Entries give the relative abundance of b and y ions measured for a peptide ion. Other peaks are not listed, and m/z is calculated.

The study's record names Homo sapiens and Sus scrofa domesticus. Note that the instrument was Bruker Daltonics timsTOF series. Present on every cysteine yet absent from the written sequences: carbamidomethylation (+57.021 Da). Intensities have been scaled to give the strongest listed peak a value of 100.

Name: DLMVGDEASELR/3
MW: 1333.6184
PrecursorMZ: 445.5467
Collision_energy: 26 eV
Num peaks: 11
288.203 100 y2
360.159 47 b3
417.246 34 y3
459.227 49 b4
504.278 70 y4
575.315 31 y5
631.276 12 b6
704.357 61 y6
760.318 6 b7
831.355 31 b8
876.406 36 y8

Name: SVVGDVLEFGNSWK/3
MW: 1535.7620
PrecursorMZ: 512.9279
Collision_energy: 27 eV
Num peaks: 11
333.192 42 y2
343.198 10 b4
420.224 52 y3
458.225 49 b5
534.267 72 y4
557.293 100 b6
591.289 58 y5
738.357 45 y6
799.420 55 b8
867.400 57 y7
980.484 51 y8

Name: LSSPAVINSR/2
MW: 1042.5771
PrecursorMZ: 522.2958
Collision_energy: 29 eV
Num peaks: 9
262.151 41 y2
376.194 29 y3
489.278 93 y4
555.314 19 b6
588.346 78 y5
659.383 100 y6
756.436 70 y7
843.468 14 y8
930.500 70 y9

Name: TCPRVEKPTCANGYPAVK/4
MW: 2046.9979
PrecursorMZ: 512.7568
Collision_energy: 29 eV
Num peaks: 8
414.271 54 y4
484.753 81 b8++
634.356 93 y6
736.343 100 b13++
743.350 60 b6
748.399 100 y7
1080.514 49 y10
1177.567 33 y11